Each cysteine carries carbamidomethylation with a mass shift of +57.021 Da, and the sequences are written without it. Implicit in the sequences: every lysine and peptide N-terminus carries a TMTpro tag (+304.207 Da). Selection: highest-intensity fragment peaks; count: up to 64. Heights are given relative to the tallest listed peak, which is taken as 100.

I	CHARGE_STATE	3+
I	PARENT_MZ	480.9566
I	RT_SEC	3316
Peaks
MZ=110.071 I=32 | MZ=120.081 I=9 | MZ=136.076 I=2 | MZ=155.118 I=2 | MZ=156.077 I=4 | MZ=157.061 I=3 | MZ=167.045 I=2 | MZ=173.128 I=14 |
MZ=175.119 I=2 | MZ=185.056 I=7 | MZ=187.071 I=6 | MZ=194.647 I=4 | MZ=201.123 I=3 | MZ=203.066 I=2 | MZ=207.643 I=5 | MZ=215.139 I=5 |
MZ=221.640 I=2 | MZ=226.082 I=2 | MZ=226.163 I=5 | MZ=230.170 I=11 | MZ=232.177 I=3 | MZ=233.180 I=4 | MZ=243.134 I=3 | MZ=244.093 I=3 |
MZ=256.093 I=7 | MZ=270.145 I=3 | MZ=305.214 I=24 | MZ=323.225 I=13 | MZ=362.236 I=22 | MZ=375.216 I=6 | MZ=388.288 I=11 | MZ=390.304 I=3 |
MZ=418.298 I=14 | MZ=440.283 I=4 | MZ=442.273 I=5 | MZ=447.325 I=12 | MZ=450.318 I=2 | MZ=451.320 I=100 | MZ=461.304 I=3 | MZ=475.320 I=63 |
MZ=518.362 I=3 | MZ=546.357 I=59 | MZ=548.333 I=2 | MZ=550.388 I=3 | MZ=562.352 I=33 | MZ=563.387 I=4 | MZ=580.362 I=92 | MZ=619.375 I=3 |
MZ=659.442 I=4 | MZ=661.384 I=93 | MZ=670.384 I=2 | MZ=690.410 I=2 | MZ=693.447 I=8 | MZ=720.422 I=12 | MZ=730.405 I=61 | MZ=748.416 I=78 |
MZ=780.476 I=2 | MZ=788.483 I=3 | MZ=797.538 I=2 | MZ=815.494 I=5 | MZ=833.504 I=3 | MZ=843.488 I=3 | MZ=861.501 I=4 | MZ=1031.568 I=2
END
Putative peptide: GIADSLEK - 0.99
Calculated mass: 1439.8481 Da
Mass error: -0.1 ppm
Bond coverage: 7 of 7
Observed mass: 1439.848 Da
Matched peaks: 173.128 int. SL-CO, 185.056 int. DS-H2O, 187.071 int. AD, 201.123 int. SL, 203.066 int. DS, 215.139 int. LE-CO, 226.163 y_1^2, 243.134 int. LE, 305.214 cleaved tag, 362.236 b_1, 447.325 a_2, 451.320 y_1, 475.320 b_2, 518.362 a_3, 546.357 b_3, 562.352 y_2-H2O, 580.362 y_2, 661.384 b_4, 693.447 y_3, 720.422 a_5, 730.405 b_5-H2O, 748.416 b_5, 780.476 y_4, 833.504 a_6, 843.488 b_6-H2O, 861.501 b_6

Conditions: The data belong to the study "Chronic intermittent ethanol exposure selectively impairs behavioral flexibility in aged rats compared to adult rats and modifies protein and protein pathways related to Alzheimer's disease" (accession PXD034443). Species of origin: Rattus norvegicus. The sample: material: hippocampus; time: young adult (8 weeks old at start); tmt mix: ethanol gavage and water gavage rats; fraction: 24. Digestion of the proteins employed trypsin. What were the spectra measured on? Q Exactive HF.